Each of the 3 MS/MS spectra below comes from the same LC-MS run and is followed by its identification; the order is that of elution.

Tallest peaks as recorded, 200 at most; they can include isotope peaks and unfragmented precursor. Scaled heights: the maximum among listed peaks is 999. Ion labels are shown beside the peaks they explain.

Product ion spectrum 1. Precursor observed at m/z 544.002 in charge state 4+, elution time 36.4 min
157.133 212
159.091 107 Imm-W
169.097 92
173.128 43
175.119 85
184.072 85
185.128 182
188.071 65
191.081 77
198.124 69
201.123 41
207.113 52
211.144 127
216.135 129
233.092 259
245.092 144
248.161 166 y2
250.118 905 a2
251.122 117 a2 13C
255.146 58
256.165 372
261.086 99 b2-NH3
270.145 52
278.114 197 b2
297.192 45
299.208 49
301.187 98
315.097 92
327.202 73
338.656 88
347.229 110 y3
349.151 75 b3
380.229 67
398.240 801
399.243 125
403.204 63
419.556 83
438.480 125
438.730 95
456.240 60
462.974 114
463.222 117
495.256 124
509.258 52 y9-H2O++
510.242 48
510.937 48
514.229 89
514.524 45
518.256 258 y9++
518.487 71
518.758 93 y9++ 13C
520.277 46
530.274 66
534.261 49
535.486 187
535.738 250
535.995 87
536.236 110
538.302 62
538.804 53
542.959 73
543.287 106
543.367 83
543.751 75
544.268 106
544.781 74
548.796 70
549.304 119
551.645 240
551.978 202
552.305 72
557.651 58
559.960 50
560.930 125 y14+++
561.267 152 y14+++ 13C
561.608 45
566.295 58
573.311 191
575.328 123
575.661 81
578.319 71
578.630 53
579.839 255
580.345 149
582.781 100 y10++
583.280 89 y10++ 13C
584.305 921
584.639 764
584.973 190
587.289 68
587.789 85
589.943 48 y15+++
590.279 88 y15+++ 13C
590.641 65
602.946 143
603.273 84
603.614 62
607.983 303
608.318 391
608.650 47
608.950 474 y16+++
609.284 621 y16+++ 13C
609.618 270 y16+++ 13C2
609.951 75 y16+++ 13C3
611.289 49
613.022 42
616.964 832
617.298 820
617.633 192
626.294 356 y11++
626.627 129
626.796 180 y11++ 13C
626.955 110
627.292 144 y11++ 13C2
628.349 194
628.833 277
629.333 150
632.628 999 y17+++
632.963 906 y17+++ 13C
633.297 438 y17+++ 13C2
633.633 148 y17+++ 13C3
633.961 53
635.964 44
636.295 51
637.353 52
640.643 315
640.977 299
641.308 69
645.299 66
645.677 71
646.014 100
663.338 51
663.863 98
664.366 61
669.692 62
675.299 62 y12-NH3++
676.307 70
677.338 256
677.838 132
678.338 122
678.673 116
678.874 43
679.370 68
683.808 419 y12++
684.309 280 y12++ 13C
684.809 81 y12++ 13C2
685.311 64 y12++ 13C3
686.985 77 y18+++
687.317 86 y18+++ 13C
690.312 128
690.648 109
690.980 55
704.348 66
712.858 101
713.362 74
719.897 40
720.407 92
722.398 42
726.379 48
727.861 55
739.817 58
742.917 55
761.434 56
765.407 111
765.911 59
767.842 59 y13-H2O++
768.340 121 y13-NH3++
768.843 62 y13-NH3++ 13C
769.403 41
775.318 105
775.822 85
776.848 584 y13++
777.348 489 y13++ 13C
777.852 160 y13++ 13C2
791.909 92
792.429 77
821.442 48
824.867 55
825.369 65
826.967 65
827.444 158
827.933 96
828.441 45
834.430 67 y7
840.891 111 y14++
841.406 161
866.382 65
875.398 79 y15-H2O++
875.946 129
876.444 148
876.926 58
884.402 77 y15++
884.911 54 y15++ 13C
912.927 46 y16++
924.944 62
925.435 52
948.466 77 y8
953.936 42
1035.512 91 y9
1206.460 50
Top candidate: NYAGSKWDSESNSERDVTK
Match probability: 0.99
Molecular formula: C90H137N27O36
Share of listed intensity explained: 36%
Backbone bonds with an ion: 14 of 18
Neutral mass: 2171.979 Da

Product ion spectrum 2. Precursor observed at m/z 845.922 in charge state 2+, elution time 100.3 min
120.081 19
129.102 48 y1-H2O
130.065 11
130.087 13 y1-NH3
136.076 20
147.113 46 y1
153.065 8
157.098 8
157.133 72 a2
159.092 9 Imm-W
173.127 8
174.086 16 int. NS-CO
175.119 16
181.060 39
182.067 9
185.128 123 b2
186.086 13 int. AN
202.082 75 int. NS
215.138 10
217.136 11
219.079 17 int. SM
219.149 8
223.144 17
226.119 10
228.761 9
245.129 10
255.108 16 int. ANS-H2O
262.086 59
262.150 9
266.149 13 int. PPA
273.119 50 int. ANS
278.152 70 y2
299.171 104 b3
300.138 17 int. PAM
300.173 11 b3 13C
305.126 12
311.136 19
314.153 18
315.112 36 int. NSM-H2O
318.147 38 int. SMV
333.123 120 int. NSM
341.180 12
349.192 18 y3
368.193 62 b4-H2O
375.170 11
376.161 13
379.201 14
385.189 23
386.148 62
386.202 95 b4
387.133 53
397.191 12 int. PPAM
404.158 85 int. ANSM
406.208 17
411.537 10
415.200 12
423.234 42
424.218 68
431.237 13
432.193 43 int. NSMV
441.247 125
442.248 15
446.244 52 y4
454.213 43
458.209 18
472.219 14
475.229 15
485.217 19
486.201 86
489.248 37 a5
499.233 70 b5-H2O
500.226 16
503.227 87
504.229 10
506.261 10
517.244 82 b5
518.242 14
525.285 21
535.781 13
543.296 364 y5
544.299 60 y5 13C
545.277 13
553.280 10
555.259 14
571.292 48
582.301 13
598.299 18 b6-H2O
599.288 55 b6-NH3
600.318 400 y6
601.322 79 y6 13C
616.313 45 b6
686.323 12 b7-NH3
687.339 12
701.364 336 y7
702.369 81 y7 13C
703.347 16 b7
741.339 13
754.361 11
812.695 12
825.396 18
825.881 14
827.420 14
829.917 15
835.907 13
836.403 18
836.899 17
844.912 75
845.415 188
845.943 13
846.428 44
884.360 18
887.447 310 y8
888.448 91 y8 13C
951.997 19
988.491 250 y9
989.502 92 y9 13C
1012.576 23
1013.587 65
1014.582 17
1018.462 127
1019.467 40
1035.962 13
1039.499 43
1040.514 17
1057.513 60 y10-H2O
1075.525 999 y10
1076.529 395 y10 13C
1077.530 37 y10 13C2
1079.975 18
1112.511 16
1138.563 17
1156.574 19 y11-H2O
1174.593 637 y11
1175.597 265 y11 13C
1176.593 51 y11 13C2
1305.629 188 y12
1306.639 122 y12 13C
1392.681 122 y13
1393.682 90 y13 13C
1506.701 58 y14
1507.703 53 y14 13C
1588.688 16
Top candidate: IANSMVSTWTGPPAMK
Match probability: 0.99
Molecular formula: C74H119N19O22S2
Share of listed intensity explained: 75%
Backbone bonds with an ion: 14 of 15
Neutral mass: 1689.829 Da

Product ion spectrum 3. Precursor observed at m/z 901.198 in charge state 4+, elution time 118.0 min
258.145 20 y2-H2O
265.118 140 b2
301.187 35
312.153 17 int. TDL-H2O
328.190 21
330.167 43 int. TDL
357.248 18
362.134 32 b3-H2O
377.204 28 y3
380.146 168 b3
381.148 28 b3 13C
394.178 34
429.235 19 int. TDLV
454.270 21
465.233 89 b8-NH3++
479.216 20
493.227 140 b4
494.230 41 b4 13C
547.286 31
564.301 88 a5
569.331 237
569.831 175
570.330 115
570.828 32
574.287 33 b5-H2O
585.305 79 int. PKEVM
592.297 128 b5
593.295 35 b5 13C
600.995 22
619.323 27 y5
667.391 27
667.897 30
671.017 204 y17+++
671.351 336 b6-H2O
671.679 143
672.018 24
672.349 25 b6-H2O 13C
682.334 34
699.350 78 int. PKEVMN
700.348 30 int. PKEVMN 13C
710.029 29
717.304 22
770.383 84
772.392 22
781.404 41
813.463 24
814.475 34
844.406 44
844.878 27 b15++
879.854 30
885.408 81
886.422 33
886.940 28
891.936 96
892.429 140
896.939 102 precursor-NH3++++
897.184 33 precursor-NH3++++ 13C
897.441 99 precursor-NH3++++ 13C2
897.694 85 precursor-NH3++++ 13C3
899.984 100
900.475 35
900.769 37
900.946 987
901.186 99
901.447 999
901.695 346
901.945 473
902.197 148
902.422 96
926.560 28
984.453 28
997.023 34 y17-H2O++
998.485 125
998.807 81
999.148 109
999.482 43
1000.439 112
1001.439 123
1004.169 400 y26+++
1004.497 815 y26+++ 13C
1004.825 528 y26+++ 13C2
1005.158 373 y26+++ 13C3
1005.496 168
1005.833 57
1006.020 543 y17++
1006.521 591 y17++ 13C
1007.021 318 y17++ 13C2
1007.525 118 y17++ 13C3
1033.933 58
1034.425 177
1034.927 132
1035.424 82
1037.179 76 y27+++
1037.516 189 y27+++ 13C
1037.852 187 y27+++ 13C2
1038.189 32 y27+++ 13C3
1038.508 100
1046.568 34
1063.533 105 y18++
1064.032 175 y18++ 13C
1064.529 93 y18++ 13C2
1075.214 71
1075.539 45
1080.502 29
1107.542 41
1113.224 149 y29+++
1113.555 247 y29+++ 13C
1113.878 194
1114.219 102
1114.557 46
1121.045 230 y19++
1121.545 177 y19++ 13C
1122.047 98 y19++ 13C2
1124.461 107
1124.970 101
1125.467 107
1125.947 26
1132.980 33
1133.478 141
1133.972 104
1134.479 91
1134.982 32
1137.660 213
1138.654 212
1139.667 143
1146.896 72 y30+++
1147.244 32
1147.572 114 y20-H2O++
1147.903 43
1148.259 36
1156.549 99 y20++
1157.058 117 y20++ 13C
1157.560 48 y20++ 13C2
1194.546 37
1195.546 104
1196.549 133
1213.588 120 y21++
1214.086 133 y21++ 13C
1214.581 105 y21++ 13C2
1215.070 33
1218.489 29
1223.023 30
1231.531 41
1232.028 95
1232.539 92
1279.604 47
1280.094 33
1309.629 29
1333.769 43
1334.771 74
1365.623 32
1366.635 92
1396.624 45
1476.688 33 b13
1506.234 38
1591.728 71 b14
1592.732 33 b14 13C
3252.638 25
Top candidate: YTDLVPKEVMNADDPDLQRPDEEAIKEITEK
Match probability: 0.90
Molecular formula: C155H249N39O57S
Share of listed intensity explained: 47%
Backbone bonds with an ion: 13 of 30
Neutral mass: 3600.763 Da

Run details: Sample species: Homo sapiens. Experimental condition: strain: HEK293T; material: cells. Protein cleavage by trypsin. Fragmentation technique: HCD.